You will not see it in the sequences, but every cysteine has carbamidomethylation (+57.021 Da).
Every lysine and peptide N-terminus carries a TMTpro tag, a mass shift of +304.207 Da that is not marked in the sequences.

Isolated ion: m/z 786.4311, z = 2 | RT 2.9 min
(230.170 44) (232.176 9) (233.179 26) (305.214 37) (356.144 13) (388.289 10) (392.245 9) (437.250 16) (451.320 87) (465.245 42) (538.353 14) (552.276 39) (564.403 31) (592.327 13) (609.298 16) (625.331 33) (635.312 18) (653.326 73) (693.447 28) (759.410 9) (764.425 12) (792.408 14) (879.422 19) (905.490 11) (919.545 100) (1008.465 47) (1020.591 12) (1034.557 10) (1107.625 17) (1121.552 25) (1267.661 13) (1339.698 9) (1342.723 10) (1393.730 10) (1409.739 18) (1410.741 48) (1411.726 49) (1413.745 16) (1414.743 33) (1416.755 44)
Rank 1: CSTPEEIK
Match confidence: almost certain
Mods: only the fixed ones
Formula: C55[13C]14H116N12[15N]4O22S
Calculated mass: 1570.8522 Da
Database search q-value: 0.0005
Taxon: Homo sapiens
Order not fixed by the main ion series: P4-E5
Annotated peaks: 305.214 whole tag, 356.144 int. PEE, 437.250 a(1), 451.320 y(1), 465.245 b(1), 552.276 b(2), 564.403 y(2), 625.331 a(3), 635.312 b(3)-H2O, 653.326 b(3), 693.447 y(3), 879.422 b(5), 919.545 y(5), 1008.465 b(6), 1020.591 y(6), 1107.625 y(7), 1121.552 b(7)

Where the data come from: The sample was prepared from Homo sapiens. The sample: run type: fraction series; material: spinal cord tissue; extract: high-pH reversed-phase peptide fraction; fraction: 60. The digesting enzyme was trypsin. The instrument was Orbitrap Astral, and the fragmentation method was HCD.